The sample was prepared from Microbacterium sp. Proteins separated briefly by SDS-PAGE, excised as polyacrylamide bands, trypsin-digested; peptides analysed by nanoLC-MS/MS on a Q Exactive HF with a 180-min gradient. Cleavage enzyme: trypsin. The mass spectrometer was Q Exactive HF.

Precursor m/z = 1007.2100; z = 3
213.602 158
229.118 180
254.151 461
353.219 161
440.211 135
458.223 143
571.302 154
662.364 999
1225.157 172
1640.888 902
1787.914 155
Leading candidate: EVLSAAPGVVLDEVPTPLQAAGKDPSFVGR, probability 60%
Neutral mass: 3018.608 Da
Fragment matches:
662.364  y(6)
1640.888  y(16)
1225.157  y(24)²⁺
229.118  b(2)
571.302  b(6)
254.151  internal-PGV
353.219  internal-PGVV